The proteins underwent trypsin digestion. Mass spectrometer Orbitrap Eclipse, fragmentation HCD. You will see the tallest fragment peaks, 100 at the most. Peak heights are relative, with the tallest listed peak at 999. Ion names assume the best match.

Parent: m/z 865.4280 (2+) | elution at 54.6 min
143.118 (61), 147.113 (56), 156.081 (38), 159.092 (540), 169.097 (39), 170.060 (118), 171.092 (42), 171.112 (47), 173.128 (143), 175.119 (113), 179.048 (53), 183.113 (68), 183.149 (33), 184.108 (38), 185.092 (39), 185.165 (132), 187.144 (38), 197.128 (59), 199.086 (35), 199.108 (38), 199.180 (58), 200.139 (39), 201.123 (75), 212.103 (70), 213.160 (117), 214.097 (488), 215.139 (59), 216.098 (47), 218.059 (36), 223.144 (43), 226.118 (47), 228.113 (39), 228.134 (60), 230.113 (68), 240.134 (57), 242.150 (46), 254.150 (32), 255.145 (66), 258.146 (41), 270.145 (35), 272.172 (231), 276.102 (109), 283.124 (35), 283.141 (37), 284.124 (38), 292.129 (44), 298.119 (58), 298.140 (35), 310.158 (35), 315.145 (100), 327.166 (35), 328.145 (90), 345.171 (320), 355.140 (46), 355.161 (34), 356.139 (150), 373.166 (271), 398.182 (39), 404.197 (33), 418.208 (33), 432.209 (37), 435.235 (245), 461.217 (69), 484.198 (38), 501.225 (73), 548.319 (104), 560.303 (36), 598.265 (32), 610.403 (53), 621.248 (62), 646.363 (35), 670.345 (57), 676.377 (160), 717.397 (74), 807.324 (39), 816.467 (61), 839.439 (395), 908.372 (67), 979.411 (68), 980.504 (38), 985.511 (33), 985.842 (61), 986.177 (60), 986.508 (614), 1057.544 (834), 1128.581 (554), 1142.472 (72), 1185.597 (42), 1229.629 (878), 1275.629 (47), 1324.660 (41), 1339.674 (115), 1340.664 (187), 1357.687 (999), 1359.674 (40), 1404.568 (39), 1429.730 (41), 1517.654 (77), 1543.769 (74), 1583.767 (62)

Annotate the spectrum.
175.119: y1
272.172: y2
435.235: y3
548.319: y4
676.377: y5
839.439: y6
986.508: y7
1057.544: y8
1128.581: y9
1229.629: y10
1357.687: y11
1543.769: y12
373.166: b2
501.225: b3
255.145: y2-NH3
418.208: y3-NH3
1339.674: y11-H2O
1340.664: y11-NH3
670.345: y11-H2O(2+)
484.198: b3-NH3
345.171: a2
212.103: internal-QT-H2O
230.113: internal-QT
242.150: internal-QI
292.129: internal-YQ
315.145: internal-WQ
159.092: imm. W

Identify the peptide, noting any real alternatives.
WWQTAAFYQIYPR
Confidence in the match: 99%

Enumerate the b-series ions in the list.
b2 and b3.

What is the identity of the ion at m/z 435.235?
m/z 435.235: y3, the last 3 residues (YPR), charge 1+.